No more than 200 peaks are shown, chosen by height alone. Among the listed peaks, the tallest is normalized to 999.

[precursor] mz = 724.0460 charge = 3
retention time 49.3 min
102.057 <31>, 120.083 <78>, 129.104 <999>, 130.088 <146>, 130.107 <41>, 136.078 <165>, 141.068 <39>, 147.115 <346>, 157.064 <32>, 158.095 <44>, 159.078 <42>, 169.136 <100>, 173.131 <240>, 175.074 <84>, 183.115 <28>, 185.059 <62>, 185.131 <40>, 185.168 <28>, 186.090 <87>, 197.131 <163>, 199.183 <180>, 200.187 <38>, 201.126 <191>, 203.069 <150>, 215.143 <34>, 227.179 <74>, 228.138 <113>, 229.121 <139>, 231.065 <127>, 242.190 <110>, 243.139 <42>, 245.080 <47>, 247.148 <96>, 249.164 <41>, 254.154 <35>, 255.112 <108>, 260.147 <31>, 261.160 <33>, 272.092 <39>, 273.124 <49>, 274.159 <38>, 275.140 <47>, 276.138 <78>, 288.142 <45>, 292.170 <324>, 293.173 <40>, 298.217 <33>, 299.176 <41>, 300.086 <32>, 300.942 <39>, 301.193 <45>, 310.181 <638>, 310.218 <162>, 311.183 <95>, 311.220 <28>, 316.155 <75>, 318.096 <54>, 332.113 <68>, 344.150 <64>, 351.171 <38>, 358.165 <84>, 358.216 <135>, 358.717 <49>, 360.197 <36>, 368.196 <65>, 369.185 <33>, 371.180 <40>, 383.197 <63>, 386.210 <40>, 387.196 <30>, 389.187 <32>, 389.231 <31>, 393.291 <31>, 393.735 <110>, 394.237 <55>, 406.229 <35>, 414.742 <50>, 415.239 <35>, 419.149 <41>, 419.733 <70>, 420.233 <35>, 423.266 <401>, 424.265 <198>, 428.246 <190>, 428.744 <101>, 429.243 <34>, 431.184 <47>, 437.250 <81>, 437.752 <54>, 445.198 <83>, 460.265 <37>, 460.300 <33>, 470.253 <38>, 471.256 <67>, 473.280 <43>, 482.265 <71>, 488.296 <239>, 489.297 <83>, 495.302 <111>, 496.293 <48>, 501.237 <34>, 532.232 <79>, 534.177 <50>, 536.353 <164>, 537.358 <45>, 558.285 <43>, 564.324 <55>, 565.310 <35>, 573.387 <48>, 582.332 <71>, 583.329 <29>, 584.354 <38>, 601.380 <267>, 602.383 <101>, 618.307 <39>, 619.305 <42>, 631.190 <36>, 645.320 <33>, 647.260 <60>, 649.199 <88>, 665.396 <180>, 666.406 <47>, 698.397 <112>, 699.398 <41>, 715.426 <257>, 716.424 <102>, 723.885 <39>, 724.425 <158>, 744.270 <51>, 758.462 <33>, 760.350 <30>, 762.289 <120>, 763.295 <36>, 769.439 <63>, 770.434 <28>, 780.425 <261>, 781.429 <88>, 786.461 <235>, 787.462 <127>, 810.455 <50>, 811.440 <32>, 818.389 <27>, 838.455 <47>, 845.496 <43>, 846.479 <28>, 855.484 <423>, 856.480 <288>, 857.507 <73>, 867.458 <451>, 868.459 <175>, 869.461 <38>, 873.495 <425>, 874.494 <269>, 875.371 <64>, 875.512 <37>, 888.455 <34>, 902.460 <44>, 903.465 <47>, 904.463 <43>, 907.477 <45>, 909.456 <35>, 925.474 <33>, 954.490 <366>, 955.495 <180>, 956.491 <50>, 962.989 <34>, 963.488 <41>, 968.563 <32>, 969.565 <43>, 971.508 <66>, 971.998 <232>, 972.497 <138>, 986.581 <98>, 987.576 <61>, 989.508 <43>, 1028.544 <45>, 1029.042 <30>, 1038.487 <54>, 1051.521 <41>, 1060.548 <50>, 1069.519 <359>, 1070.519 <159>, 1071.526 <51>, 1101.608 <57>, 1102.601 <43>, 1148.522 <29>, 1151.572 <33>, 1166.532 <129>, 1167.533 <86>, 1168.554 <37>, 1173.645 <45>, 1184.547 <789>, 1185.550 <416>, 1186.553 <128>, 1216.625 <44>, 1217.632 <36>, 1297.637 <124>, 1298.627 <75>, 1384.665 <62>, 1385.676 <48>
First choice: KYPVLNASIDDSSDEIIYK
Assignment confidence: 0.99
Lower-ranked matches: none close
Formula: C97H152N22O34
Calculated monoisotopic mass: 2169.0841 Da
Share of listed intensity explained: 78%
Observed mass: 2169.116 Da
Residues the ladder does not order: K1-Y2, P3-V4
Fragment annotation: 102.06 = immonium E, 129.10 = y1-H2O, 130.09 = y1-NH3, 130.11 = y1-H2O M+1, 136.08 = immonium Y, 141.07 = internal AS-H2O, 147.12 = y1, 157.06 = internal SS-H2O, 158.10 = internal NA-CO, 159.08 = internal AS, 169.14 = internal PV-CO, 173.13 = internal SI-CO, 175.07 = internal SS, 183.12 = internal SI-H2O, 185.06 = internal DS-H2O, 186.09 = internal NA, 197.13 = internal PV, 199.18 = internal II-CO, 200.19 = internal II-CO M+1, 201.13 = internal SI, 203.07 = internal DS, 215.14 = internal EI-CO, 227.18 = internal II, 228.14 = internal LN, 229.12 = internal ID, 231.07 = internal DD, 243.14 = internal EI, 245.08 = internal DE, 255.11 = internal NAS-H2O, 273.12 = internal NAS, 274.16 = b2-H2O, 275.14 = b2-NH3, 292.17 = b2, 293.17 = b2 M+1, 299.18 = internal LNA, 300.09 = internal DDS-H2O, 301.19 = b5++, 310.18 = y2, 310.22 = internal PVL, 311.18 = y2 M+1, 311.22 = internal PVL M+1, 316.16 = internal SID, 318.10 = internal DDS, 332.11 = internal SDE, 344.15 = internal IDD, 358.17 = internal DEI, 358.22 = b6++, 358.72 = b6++ M+1, 360.20 = internal YPV, 386.21 = internal LNAS, 387.20 = internal ASID, 393.74 = b7++, 394.24 = b7++ M+1, 419.15 = internal SSDE, 423.27 = y3, 424.27 = y3 M+1, 428.25 = b8-H2O++, 428.74 = b8-H2O++ M+1, 429.24 = b8-H2O++ M+2, 431.18 = internal SIDD, 437.25 = b8++, 437.75 = b8++ M+1, 445.20 = internal SDEI, 460.30 = a4, 473.28 = internal YPVL, 488.30 = b4, 489.30 = b4 M+1, 495.30 = internal PVLNA, 536.35 = y4, 537.36 = y4 M+1, 573.39 = a5, 582.33 = internal PVLNAS, 584.35 = b5-NH3, 601.38 = b5, 602.38 = b5 M+1, 665.40 = y5, 698.40 = b6-NH3, 699.40 = b6-NH3 M+1, 715.43 = b6, 716.42 = b6 M+1, 758.46 = a7, 769.44 = b7-NH3, 780.43 = y6, 781.43 = y6 M+1, 786.46 = b7, 787.46 = b7 M+1, 845.50 = a8, 855.48 = b8-H2O, 856.48 = b8-H2O M+1, 867.46 = y7, 868.46 = y7 M+1, 869.46 = y7 M+2, 873.50 = b8, 874.49 = b8 M+1, 954.49 = y8, 955.50 = y8 M+1, 956.49 = y8 M+2, 968.56 = b9-H2O, 986.58 = b9, 987.58 = b9 M+1, 1069.52 = y9, 1070.52 = y9 M+1, 1071.53 = y9 M+2, 1101.61 = b10, 1166.53 = y10-H2O, 1167.53 = y10-H2O M+1, 1184.55 = y10, 1185.55 = y10 M+1, 1186.55 = y10 M+2, 1297.64 = y11, 1384.67 = y12, 1385.68 = y12 M+1

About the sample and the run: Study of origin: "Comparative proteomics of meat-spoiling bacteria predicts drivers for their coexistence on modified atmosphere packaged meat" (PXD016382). Sample details: material: bacterial cells; medium: meat simulation medium; time: exponential growth phase. The digest was prepared with trypsin. These are HCD spectra acquired on Q Exactive HF-X.